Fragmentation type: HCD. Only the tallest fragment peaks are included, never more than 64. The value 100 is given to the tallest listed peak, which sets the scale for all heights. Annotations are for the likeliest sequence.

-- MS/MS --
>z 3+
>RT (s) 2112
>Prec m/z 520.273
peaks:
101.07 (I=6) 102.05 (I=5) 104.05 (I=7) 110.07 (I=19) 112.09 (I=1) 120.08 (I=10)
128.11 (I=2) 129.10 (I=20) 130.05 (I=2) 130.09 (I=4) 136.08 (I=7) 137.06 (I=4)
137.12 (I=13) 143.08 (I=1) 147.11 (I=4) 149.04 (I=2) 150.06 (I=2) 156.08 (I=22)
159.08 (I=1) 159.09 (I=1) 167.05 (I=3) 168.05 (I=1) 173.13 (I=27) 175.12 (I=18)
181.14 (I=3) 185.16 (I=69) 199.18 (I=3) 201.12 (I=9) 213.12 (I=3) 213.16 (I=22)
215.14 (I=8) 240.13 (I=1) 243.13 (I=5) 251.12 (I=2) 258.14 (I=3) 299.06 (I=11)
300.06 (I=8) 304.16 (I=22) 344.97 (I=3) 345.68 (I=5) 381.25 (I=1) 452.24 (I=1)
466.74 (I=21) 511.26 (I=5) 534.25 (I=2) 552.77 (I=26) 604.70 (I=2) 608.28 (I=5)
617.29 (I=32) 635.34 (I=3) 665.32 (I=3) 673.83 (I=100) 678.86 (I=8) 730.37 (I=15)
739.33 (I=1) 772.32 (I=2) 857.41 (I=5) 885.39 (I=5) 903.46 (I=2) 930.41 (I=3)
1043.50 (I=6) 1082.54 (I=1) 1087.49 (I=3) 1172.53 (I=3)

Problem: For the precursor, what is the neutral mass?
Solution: Subtract 1.00728 from the m/z and multiply the result by 3: 1557.797 Da.

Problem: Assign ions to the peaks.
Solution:
102.05  Imm-E
112.09  Imm-R-NH3
175.12  y1
185.16  a2
213.16  b2
215.14  internal IE-CO
243.13  internal IE
304.16  y2
345.68  y5++
466.74  y7++
534.25  y4
552.77  y9++
608.28  y10-H2O++
617.29  y10++
665.32  y11-NH3++
673.83  y11++
730.37  y12++
1087.49  y9-NH3

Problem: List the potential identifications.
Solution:
- VIIEGDLERTEER [99%]

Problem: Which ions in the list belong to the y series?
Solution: y1, y2, y4, y5, y7, y9, y10, y11 and y12.

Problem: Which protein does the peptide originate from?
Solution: Tropomyosin alpha-3 chain (TPM3, P06753), residues 171 to 183.